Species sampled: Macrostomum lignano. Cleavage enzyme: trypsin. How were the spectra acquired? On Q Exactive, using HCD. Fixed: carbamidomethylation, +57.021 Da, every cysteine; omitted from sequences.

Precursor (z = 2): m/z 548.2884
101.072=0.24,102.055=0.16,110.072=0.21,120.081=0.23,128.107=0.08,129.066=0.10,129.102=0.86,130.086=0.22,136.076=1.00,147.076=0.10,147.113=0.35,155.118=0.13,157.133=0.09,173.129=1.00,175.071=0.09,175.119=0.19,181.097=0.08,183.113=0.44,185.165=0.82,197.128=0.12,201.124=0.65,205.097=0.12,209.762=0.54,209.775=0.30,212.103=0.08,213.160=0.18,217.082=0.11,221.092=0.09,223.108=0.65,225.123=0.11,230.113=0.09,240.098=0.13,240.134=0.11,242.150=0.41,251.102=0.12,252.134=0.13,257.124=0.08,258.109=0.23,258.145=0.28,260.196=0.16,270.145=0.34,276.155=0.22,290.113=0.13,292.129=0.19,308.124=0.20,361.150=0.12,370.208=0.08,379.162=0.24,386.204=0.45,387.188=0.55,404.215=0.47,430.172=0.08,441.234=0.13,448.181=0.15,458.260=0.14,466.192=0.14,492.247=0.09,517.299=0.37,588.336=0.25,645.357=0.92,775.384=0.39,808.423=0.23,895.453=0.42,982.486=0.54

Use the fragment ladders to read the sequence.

The precursor sits at m/z 548.2884 with charge 2+, so the neutral mass is 1094.562 Da.

y ions read from the C-terminal end; the starting point is water plus a proton (19.018):
y1 147.113: +128.095 = K
y2 276.155: +129.042 = E
y3 404.215: +128.060 = Q
y4 517.299: +113.084 = L/I
y5 588.336: +71.037 = A
y6 645.357: +57.021 = G
y7 808.423: +163.066 = Y
y8 895.453: +87.030 = S
y9 982.486: +87.033 = S
Last y ion to whole peptide (MH+): 113.08 = L/I

So the match is ISSYGAIQEK, and its mass works out to 1094.561 Da. The masses do not tell L from I, so that choice is not read from the ladders.

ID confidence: very strong
What each peak is: y1 147.11, y2 276.16, y3 404.22, y4 517.30, y5 588.34, y6 645.36, y7 808.42, y8 895.45, y9 982.49, b2 201.12, y1-H2O 129.10, y1-NH3 130.09, y2-H2O 258.15, y3-H2O 386.20, y3-NH3 387.19, b2-H2O 183.11, b3-H2O 270.15, a2 173.13, internal GA 129.07, internal SS-CO 147.08, internal SS 175.07, internal YG 221.09, internal SY-CO 223.11, internal QE-CO 230.11, internal QE-H2O 240.10, internal IQ 242.15, internal SY 251.10, internal QE 258.11, internal SYG-H2O 290.11, internal YGA 292.13, internal SYG 308.12, internal GAIQ 370.21, internal SYGA 379.16, imm(Q) 101.07, imm(E) 102.06, imm(Y) 136.08